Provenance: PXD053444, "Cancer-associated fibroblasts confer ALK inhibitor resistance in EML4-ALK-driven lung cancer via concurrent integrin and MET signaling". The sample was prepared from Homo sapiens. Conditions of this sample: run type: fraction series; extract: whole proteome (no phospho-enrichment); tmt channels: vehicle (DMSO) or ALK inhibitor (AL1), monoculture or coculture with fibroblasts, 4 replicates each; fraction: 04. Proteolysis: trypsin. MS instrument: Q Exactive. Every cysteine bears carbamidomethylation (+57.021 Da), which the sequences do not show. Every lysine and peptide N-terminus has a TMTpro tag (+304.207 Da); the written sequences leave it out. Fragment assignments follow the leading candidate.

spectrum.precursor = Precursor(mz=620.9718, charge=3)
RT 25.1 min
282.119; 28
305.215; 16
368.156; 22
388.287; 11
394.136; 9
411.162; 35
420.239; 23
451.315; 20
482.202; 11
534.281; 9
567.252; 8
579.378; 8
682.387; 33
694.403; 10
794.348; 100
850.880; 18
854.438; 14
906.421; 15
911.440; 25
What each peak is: 305.215 (tag ion), 420.239 (b1), 451.315 (y1), 534.281 (y7^2), 682.387 (y3), 794.348 (b5), 854.438 (y5)
Assignment: DSDGDGRGDACK, 90%
Molecular formula: C61[13C]14H123N19[15N]4O29S
Calculated mass: 1859.8929 Da
Precursor mass error: +0.4 ppm
Explained intensity: 52%
Backbone bonds with an ion: 5 of 11
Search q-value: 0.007